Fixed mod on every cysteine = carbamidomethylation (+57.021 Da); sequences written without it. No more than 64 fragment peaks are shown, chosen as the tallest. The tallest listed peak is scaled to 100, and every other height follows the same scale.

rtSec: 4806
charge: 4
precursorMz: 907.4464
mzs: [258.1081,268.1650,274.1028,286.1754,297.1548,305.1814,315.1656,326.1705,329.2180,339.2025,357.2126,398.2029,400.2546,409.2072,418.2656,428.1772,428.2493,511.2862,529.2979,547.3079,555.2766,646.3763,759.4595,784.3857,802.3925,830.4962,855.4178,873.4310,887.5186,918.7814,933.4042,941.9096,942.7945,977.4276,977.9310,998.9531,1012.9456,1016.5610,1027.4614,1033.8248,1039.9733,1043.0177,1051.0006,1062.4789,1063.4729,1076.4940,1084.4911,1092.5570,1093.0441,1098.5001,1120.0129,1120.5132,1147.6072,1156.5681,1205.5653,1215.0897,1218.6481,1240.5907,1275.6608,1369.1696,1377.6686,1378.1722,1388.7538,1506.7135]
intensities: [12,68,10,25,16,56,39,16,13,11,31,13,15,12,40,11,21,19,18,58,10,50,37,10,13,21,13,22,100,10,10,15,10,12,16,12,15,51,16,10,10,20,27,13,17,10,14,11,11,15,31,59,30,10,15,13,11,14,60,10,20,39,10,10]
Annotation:
305.18 y3
418.27 y4
547.31 y5
646.38 y6
759.46 y7
830.50 y8
887.52 y9
1215.09 y24++
286.18 b3
357.21 b4
428.25 b5
529.30 b6
802.39 b9
873.43 b10
400.25 y4-H2O
1369.17 y27-NH3++
268.17 b3-H2O
339.20 b4-H2O
511.29 b6-H2O
784.39 b9-H2O
855.42 b10-H2O
329.22 a4
258.11 int. GEA
274.10 int. SGE
315.17 int. TAAA
326.17 int. PDI
555.28 int. PDITQ
Rank 1: ITAAATSGEAPDITQVGSTWTAAIGAM[Oxidation]EGALVELTGK with a sodium ion in place of a proton (+21.982 Da) (unlocalised) - 0.35; something unlisted - 0.65
Neutral mass: 3625.756 Da

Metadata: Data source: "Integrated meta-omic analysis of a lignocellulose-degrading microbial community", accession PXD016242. The sample: organism: SEM1b microbial consortium (Ruminiclostridium thermocellum, Coprothermobacter proteolyticus, Methanothermobacter thermautotrophicus and others); material: cells from culture; medium: spruce cellulose medium; time: 18 h. Peptides were generated by digestion with trypsin. Acquired on Q Exactive with HCD.